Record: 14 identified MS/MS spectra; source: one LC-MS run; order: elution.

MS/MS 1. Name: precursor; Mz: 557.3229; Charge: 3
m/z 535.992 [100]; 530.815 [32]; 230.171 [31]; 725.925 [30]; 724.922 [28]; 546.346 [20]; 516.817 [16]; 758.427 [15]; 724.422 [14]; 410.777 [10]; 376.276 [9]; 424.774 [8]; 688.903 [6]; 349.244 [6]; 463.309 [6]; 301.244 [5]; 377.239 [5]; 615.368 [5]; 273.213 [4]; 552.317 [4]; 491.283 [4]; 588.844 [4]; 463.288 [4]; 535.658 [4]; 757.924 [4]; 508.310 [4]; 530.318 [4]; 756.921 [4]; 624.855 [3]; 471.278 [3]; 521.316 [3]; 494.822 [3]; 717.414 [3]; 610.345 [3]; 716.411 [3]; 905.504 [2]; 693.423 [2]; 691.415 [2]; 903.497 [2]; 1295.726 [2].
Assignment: (tmt)-FNK(tmt)PDM(ox)SK(tmt) 99%
Elemental formula: C66[13C]12H127N14[15N]3O20S
Matched intensity: 58%
Cleavages seen: 6 of 7
Order not shown by the fragments: P4-D5
Peaks accounted for: 535.992 (p-CH4SO+++), 530.815 (b5++), 230.171 (intact tag), 546.346 (y3-CH4SO), 758.427 (y5-CH4SO), 376.276 (y1), 424.774 (b3++), 349.244 (a1), 463.309 (y2), 377.239 (b1), 491.283 (b2), 463.288 (a2), 610.345 (y3)

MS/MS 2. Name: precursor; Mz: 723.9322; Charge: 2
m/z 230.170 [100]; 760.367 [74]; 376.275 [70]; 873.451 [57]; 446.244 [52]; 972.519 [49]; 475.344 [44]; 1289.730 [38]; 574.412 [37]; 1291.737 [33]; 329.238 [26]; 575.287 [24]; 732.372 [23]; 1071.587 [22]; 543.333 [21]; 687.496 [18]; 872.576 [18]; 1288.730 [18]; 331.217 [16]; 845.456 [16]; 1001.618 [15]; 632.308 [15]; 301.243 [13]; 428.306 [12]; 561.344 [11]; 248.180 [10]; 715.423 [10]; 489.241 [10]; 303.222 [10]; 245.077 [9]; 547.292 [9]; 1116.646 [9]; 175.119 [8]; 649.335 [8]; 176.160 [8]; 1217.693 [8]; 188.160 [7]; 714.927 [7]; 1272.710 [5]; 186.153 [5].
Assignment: (tmt)-TDEGQIVVK(tmt) 99%
Elemental formula: C58[13C]8H113N13[15N]2O20
Matched intensity: 75%
Cleavages seen: 8 of 8
Order not shown by the fragments: none
Peaks accounted for: 230.170 (intact tag), 760.367 (b5), 376.275 (y1), 873.451 (b6), 446.244 (b2), 972.519 (b7), 475.344 (y2), 574.412 (y3), 575.287 (b3), 732.372 (a5), 1071.587 (b8), 687.496 (y4), 872.576 (y6), 331.217 (b1), 845.456 (a6), 1001.618 (y7), 632.308 (b4), 715.423 (p-NH3++), 303.222 (a1), 245.077 (int. DE), 547.292 (a3), 1116.646 (y8), 714.927 (p-H2O++)

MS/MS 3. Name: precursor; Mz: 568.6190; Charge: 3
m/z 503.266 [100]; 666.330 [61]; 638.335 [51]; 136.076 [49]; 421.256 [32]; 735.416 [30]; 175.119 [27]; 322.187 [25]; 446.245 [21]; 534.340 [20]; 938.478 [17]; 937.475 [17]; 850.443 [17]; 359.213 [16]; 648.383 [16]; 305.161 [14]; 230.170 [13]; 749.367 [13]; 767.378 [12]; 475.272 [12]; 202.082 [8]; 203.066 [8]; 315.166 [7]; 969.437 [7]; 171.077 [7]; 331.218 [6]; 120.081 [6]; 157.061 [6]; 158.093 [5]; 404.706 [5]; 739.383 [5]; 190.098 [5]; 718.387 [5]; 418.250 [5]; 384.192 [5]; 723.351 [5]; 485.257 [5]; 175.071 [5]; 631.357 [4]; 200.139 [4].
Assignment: (tmt)-ESGYTSDSNLVFR 99%
Elemental formula: C71[13C]4H115N18[15N]O26
Matched intensity: 95%
Cleavages seen: 12 of 12
Order not shown by the fragments: none
Peaks accounted for: 503.266 (b3), 666.330 (b4), 638.335 (a4), 136.076 (immonium Y), 421.256 (y3), 735.416 (y6), 175.119 (y1), 322.187 (y2), 446.245 (b2), 534.340 (y4), 938.478 (y8 isotope), 937.475 (y8), 850.443 (y7), 359.213 (b1), 648.383 (y5), 305.161 (y2-NH3), 230.170 (intact tag), 749.367 (b5-H2O), 767.378 (b5), 475.272 (a3), 202.082 (int. SN), 203.066 (int. SD), 315.166 (int. SNL), 969.437 (b7), 331.218 (a1), 120.081 (immonium F), 158.093 (y1-NH3), 739.383 (a5), 718.387 (y6-NH3), 418.250 (a2), 485.257 (b3-H2O), 175.071 (int. SD-CO), 631.357 (y5-NH3)

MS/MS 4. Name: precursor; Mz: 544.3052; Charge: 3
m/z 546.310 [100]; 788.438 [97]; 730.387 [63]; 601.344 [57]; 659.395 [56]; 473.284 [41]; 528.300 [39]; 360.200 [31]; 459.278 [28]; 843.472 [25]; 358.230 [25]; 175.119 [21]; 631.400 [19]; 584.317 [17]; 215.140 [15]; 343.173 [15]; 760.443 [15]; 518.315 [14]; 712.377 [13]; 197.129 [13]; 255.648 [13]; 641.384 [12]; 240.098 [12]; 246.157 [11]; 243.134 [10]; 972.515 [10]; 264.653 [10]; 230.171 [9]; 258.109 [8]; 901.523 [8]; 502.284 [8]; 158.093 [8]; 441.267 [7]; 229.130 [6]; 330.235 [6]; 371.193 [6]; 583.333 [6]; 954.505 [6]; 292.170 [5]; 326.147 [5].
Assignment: (tmt)-QTSIEIEQLNAR 99%
Elemental formula: C66[13C]4H120N19[15N]O24
Matched intensity: 93%
Cleavages seen: 11 of 11
Order not shown by the fragments: none
Peaks accounted for: 546.310 (b3), 788.438 (b5), 730.387 (y6), 601.344 (y5), 659.395 (b4), 473.284 (y4), 528.300 (b3-H2O), 360.200 (y3), 459.278 (b2), 843.472 (y7), 358.230 (b1), 175.119 (y1), 631.400 (a4), 584.317 (y5-NH3), 215.140 (int. IE-CO), 343.173 (y3-NH3), 760.443 (a5), 518.315 (a3), 712.377 (y6-H2O), 641.384 (b4-H2O), 240.098 (int. EQ-H2O), 246.157 (y2), 243.134 (int. IE), 972.515 (y8), 230.171 (intact tag), 258.109 (int. EQ), 901.523 (b6), 158.093 (y1-NH3), 441.267 (b2-H2O), 229.130 (y2-NH3), 330.235 (a1), 371.193 (int. IEQ), 954.505 (y8-H2O)

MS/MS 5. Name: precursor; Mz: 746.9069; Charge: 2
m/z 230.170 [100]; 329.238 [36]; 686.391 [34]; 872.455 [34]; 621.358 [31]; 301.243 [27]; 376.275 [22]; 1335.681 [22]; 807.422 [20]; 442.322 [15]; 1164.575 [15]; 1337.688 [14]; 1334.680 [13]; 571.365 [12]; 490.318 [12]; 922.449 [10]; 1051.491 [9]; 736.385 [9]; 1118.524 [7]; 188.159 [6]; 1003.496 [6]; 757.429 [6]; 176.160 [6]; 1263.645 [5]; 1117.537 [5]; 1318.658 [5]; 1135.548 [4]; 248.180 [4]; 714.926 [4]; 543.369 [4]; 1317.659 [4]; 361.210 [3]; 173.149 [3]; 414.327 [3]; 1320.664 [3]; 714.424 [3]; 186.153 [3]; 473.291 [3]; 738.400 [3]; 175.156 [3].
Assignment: (tmt)-VLEDADMNK(tmt) 99%
Elemental formula: C58[13C]8H111N13[15N]2O21S
Matched intensity: 79%
Cleavages seen: 8 of 8
Order not shown by the fragments: none
Peaks accounted for: 230.170 (intact tag), 329.238 (b1), 686.391 (b4), 872.455 (b6), 621.358 (y3), 301.243 (a1), 376.275 (y1), 807.422 (y5), 442.322 (b2), 1164.575 (y8), 571.365 (b3), 490.318 (y2), 922.449 (y6), 1051.491 (y7), 736.385 (y4), 1003.496 (b7), 757.429 (b5), 1117.537 (b8), 543.369 (a3), 414.327 (a2), 473.291 (y2-NH3), 738.400 (p-NH3++)

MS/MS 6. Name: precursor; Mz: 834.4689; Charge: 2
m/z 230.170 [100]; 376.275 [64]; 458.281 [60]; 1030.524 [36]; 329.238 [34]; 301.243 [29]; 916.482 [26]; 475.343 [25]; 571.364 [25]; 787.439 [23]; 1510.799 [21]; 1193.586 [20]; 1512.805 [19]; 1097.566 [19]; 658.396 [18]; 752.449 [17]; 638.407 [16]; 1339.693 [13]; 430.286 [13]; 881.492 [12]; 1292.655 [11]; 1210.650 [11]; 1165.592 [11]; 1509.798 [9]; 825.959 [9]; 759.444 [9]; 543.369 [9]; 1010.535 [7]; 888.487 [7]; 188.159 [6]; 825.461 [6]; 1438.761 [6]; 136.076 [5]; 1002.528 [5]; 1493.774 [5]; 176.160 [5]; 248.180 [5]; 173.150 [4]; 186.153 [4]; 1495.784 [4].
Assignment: (tmt)-VELSEENYVK(tmt) 99%
Elemental formula: C69[13C]8H124N14[15N]2O24
Matched intensity: 88%
Cleavages seen: 9 of 9
Order not shown by the fragments: none
Peaks accounted for: 230.170 (intact tag), 376.275 (y1), 458.281 (b2), 1030.524 (b7), 329.238 (b1), 301.243 (a1), 916.482 (b6), 475.343 (y2), 571.364 (b3), 787.439 (b5), 1193.586 (b8), 1097.566 (y7), 658.396 (b4), 752.449 (y4), 638.407 (y3), 1339.693 (y9), 430.286 (a2), 881.492 (y5), 1292.655 (b9), 1210.650 (y8), 1165.592 (a8), 825.959 (p-NH3++), 759.444 (a5), 543.369 (a3), 1010.535 (y6), 888.487 (a6), 825.461 (p-H2O++), 136.076 (immonium Y), 1002.528 (a7)

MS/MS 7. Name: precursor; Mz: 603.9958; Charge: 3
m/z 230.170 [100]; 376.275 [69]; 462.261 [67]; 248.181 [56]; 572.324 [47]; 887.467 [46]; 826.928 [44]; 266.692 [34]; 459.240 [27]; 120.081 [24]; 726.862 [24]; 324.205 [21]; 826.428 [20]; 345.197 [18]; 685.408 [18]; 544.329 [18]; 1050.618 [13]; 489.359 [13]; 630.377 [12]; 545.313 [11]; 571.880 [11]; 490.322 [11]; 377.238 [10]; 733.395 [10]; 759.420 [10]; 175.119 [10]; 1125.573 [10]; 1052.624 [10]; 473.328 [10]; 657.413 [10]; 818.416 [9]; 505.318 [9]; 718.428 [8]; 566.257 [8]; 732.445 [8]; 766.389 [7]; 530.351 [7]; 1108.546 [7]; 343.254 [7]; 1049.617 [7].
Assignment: (tmt)-DNLISDFEDRK(tmt) 99%
Elemental formula: C73[13C]8H130N18[15N]2O26
Matched intensity: 64%
Cleavages seen: 8 of 10
Order not shown by the fragments: S5-D6, F7-E8
Peaks accounted for: 230.170 (intact tag), 376.275 (y1), 462.261 (y5++), 572.324 (b3), 887.467 (b6), 266.692 (y2++), 459.240 (b2), 120.081 (immonium F), 324.205 (y3++), 345.197 (b1), 685.408 (b4), 544.329 (a3), 630.377 (y3-NH3), 733.395 (y10++), 759.420 (y4-NH3), 1125.573 (y7), 657.413 (a4), 1108.546 (y7-NH3)

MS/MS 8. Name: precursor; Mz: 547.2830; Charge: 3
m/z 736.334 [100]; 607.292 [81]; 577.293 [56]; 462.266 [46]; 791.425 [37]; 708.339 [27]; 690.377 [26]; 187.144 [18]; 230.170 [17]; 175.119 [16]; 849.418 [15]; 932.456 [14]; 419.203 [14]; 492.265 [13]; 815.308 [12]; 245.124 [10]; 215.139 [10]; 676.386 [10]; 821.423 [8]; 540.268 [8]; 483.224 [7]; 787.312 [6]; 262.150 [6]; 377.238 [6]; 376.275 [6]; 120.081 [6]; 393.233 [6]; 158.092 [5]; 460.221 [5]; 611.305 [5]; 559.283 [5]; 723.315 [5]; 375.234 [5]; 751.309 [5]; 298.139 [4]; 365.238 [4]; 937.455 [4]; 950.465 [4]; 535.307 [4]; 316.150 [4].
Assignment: (tmt)-FDDEITLDSLSR 99%
Elemental formula: C68[13C]4H115N16[15N]O26
Matched intensity: 84%
Cleavages seen: 11 of 11
Order not shown by the fragments: none
Peaks accounted for: 736.334 (b4), 607.292 (b3), 577.293 (y5), 462.266 (y4), 791.425 (y7), 708.339 (a4), 690.377 (y6), 187.144 (int. IT-CO), 230.170 (intact tag), 175.119 (y1), 849.418 (b5), 932.456 (b6-H2O), 492.265 (b2), 245.124 (y2-NH3), 215.139 (int. IT), 821.423 (a5), 262.150 (y2), 377.238 (b1), 120.081 (immonium F), 158.092 (y1-NH3), 559.283 (y5-H2O), 375.234 (y3), 298.139 (int. LDS-H2O), 950.465 (b6), 316.150 (int. LDS)

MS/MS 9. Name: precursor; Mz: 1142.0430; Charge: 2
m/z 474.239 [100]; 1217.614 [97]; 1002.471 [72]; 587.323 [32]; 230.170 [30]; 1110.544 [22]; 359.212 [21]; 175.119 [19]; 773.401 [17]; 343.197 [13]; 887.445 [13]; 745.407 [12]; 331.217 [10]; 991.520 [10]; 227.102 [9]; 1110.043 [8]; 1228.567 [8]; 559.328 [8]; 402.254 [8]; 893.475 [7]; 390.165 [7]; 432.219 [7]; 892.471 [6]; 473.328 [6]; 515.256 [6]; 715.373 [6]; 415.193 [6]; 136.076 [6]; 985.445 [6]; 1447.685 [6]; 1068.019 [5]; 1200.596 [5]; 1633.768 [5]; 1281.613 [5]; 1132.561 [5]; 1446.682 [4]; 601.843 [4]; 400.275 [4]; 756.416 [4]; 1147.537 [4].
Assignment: (tmt)-EDLWNDPEYLSLM(ox)QER 99%
Elemental formula: C97[13C]4H152N23[15N]O34S
Matched intensity: 87%
Cleavages seen: 9 of 15
Order not shown by the fragments: P7-E8, Y9-M13, Q14-E15
Peaks accounted for: 474.239 (b2), 1217.614 (y10-CH4SO), 1002.471 (b6), 587.323 (b3), 230.170 (intact tag), 1110.544 (p-CH4SO++ isotope), 359.212 (b1), 175.119 (y1), 773.401 (b4), 887.445 (b5), 745.407 (a4), 331.217 (a1), 991.520 (y8-CH4SO), 227.102 (int. PE), 1110.043 (p-CH4SO++), 1228.567 (b8), 559.328 (a3), 390.165 (int. PEY), 432.219 (y3), 515.256 (y4-CH4SO), 715.373 (y6-CH4SO), 415.193 (y3-NH3), 136.076 (immonium Y), 985.445 (b6-NH3), 1447.685 (y12-CH4SO isotope), 1281.613 (y10), 1446.682 (y12-CH4SO)

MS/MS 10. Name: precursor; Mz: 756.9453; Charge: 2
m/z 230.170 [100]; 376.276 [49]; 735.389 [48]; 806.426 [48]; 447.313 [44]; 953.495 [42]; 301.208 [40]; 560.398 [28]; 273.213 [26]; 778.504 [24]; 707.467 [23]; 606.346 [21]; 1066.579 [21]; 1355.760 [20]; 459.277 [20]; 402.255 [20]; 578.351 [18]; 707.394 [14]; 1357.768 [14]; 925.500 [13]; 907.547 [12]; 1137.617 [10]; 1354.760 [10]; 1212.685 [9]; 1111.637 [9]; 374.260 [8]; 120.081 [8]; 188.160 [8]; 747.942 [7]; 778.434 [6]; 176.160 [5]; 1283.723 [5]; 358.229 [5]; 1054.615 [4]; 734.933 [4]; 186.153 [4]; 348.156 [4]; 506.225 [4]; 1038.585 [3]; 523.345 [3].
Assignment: (tmt)-ATGFEAFLAK(tmt) 99%
Elemental formula: C66[13C]8H115N13[15N]2O18
Matched intensity: 89%
Cleavages seen: 9 of 9
Order not shown by the fragments: none
Peaks accounted for: 230.170 (intact tag), 376.276 (y1), 735.389 (b5), 806.426 (b6), 447.313 (y2), 953.495 (b7), 301.208 (b1), 560.398 (y3), 273.213 (a1), 778.504 (y5), 707.467 (y4), 606.346 (b4), 1066.579 (b8), 459.277 (b3), 402.255 (b2), 578.351 (a4), 707.394 (a5), 925.500 (a7), 907.547 (y6), 1137.617 (b9), 1212.685 (y9), 1111.637 (y8), 374.260 (a2), 120.081 (immonium F), 747.942 (p-H2O++), 778.434 (a6), 1054.615 (y7), 348.156 (int. FEA), 1038.585 (a8)

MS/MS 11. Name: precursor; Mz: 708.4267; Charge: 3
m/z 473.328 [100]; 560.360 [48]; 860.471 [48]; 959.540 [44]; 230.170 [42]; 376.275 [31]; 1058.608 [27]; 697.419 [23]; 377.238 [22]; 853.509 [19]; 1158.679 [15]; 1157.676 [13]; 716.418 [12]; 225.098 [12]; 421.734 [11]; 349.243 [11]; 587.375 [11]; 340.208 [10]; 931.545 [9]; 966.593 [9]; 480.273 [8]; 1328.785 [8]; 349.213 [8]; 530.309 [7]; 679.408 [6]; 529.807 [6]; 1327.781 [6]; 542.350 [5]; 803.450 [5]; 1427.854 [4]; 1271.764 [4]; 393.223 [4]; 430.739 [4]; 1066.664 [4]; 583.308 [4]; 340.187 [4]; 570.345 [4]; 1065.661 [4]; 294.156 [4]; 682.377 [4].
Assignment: (tmt)-FPIESGVVVIGVHSPK(tmt) 99%
Elemental formula: C94[13C]8H165N21[15N]2O25
Matched intensity: 91%
Cleavages seen: 14 of 15
Order not shown by the fragments: P2-I3
Peaks accounted for: 473.328 (y2), 560.360 (y3), 860.471 (b6), 959.540 (b7), 230.170 (intact tag), 376.275 (y1), 1058.608 (b8), 697.419 (y4), 377.238 (b1), 853.509 (y6), 1158.679 (b9 isotope), 1157.676 (b9), 716.418 (b4), 225.098 (int. HS), 349.243 (a1), 587.375 (b3), 340.208 (y4-H2O++), 931.545 (a7), 966.593 (y7), 1328.785 (b11 isotope), 349.213 (y4++), 679.408 (y4-H2O), 1327.781 (b11), 542.350 (y3-H2O), 803.450 (b5), 1066.664 (y8 isotope), 583.308 (int. PIESGV), 340.187 (int. PIE), 1065.661 (y8), 294.156 (int. GVH)

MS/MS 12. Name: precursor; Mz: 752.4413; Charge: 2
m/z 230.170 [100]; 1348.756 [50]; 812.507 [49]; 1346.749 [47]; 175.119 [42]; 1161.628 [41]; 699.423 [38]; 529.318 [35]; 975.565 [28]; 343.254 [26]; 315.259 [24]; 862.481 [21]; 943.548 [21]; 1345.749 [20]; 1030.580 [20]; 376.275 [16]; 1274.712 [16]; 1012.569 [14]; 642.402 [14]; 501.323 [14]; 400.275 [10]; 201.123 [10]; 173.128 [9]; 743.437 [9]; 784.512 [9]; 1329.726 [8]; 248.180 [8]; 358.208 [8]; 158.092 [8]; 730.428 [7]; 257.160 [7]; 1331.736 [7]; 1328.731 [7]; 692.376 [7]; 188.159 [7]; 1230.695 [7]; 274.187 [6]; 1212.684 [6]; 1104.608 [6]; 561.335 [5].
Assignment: (tmt)-LGELGLMSVTVR 99%
Elemental formula: C63[13C]4H119N16[15N]O19S
Matched intensity: 75%
Cleavages seen: 10 of 11
Order not shown by the fragments: V9-T10
Peaks accounted for: 230.170 (intact tag), 812.507 (b6), 175.119 (y1), 1161.628 (y11), 699.423 (b5), 529.318 (b3), 975.565 (y9), 343.254 (b1), 315.259 (a1), 862.481 (y8), 943.548 (b7), 1030.580 (b8), 1012.569 (b8-H2O), 642.402 (b4), 501.323 (a3), 400.275 (b2), 201.123 (int. VT), 173.128 (int. VT-CO), 743.437 (p-H2O++), 784.512 (a6), 358.208 (y3-NH3), 158.092 (y1-NH3), 257.160 (y2-NH3), 692.376 (y6), 1230.695 (b10), 274.187 (y2), 1212.684 (b10-H2O), 1104.608 (y10), 561.335 (y5)

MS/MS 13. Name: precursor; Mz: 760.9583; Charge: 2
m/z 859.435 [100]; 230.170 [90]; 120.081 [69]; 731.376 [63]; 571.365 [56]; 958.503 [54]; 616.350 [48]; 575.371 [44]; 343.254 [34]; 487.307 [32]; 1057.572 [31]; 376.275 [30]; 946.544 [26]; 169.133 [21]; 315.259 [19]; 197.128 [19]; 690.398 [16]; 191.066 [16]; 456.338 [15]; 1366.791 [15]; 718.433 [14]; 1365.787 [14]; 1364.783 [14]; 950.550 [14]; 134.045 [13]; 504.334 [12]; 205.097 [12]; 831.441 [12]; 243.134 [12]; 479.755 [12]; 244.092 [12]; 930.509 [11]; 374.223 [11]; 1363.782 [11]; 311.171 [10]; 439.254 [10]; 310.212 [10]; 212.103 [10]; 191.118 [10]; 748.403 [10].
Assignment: (tmt)-LLDFLDAQK(tmt) 99%
Elemental formula: C65[13C]8H119N13[15N]2O19
Matched intensity: 46%
Cleavages seen: 8 of 8
Order not shown by the fragments: none
Peaks accounted for: 230.170 (intact tag), 120.081 (immonium F), 571.365 (b3), 575.371 (y3), 343.254 (b1), 487.307 (y2-NH3), 376.275 (y1), 946.544 (b6), 315.259 (a1), 690.398 (y4), 456.338 (b2), 718.433 (b4), 950.550 (y6), 504.334 (y2)

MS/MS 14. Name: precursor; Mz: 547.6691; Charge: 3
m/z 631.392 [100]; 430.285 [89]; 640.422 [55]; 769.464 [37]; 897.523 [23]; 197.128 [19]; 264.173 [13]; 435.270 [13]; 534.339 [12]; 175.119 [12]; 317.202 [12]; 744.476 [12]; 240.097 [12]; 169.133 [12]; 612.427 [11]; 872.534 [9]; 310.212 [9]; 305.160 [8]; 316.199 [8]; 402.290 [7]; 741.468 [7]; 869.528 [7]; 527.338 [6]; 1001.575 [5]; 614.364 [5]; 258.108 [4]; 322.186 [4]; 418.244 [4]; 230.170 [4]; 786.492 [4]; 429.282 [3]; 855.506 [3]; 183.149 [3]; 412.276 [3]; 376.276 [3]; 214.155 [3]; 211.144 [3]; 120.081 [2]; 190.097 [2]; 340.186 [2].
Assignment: (tmt)-SLPIEQLPVIFR 99%
Elemental formula: C75[13C]4H130N17[15N]O19
Matched intensity: 95%
Cleavages seen: 11 of 11
Order not shown by the fragments: none
Peaks accounted for: 631.392 (y5), 430.285 (b2), 640.422 (b4), 769.464 (b5), 897.523 (b6), 197.128 (int. PV), 435.270 (y3), 534.339 (y4), 175.119 (y1), 317.202 (b1), 744.476 (y6), 240.097 (int. EQ-H2O), 169.133 (int. PV-CO), 612.427 (a4), 872.534 (y7), 310.212 (int. LPV), 305.160 (y2-NH3), 316.199 (y5++), 402.290 (a2), 741.468 (a5), 869.528 (a6), 527.338 (b3), 1001.575 (y8), 614.364 (y5-NH3), 258.108 (int. EQ), 322.186 (y2), 418.244 (y3-NH3), 230.170 (intact tag), 855.506 (y7-NH3), 183.149 (int. LP-CO), 412.276 (b2-H2O), 211.144 (int. LP), 120.081 (immonium F), 340.186 (int. PIE)

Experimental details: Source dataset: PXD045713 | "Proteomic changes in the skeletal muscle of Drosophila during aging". The sample was obtained from Drosophila melanogaster. Conditions of this sample: run type: fraction series; strain: w1118; material: thorax (skeletal muscle), male; mixed conditions: age 1 week and 8 weeks; fraction: 8. Proteins were proteolysed with trypsin. Tandem mass spectra were obtained on Orbitrap Fusion by means of HCD fragmentation.